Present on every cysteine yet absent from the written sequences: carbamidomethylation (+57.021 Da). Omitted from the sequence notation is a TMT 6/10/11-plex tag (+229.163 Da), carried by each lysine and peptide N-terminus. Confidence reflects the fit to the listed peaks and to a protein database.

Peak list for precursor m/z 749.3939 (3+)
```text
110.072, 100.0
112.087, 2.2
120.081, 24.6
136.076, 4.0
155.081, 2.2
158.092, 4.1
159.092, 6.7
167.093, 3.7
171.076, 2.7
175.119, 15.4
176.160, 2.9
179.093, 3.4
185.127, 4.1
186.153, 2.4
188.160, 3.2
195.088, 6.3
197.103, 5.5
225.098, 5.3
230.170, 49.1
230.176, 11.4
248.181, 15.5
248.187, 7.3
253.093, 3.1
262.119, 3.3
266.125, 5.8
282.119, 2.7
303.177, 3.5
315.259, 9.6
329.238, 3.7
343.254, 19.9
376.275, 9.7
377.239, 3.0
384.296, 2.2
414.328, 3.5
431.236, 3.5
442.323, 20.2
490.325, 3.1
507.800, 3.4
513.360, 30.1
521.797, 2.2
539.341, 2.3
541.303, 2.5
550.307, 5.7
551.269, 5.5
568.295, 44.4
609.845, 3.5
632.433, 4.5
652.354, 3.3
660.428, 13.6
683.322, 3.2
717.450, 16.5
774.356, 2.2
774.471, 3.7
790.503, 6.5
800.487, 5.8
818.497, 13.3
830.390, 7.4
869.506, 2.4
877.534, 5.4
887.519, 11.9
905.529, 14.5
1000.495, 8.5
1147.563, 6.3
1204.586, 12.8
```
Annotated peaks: y1 = 175.12, y2 = 303.18, y3 = 431.24, y4 = 568.30, y5 = 683.32, y6 = 830.39, y8 = 1000.50, y9 = 1147.56, y10 = 1204.59, b1 = 343.25, b2 = 442.32, b3 = 513.36, b4 = 660.43, b5 = 717.45, b6 = 818.50, b7 = 905.53, b8++ = 521.80, b9++ = 550.31, b11++ = 652.35, y1-NH3 = 158.09, y4-NH3 = 551.27, b6-H2O = 800.49, b7-H2O = 887.52, b9-H2O++ = 541.30, a1 = 315.26, a2 = 414.33, a4 = 632.43, a6 = 790.50, a7 = 877.53, internal HG-CO = 167.09, internal HG = 195.09, internal SH-CO = 197.10, internal SH = 225.10, internal DH = 253.09, internal GFG = 262.12, internal HQ = 266.13, internal SHG = 282.12, immonium H = 110.07, immonium R-NH3 = 112.09, immonium F = 120.08, whole tag = 230.17
Best hit: LVAFGTSHGFGLFDHQQR
Conf.: 99%
Not ruled out: -
PTMs: only the fixed ones
Elemental formula: C100[13C]4H153N28[15N]O27
Theoretical neutral mass: 2245.1595 Da
Intensity explained: 83%
Backbone bonds with an ion: 17 of 17
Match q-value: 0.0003
Protein match: LLGL scribble cell polarity complex component 2 (LLGL2, Q6P1M3)
Residues: 602-619
Protein's organism: Homo sapiens
Observed mass: 2245.160 Da
Stretches of unproven order: none

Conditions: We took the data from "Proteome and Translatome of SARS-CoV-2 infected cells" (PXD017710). The sample was obtained from Homo sapiens. Recorded for this sample: run type: fraction series; material: cells; fraction: 8. Enzyme: trypsin. Spectra were acquired by HCD fragmentation; the instrument was Q Exactive HF.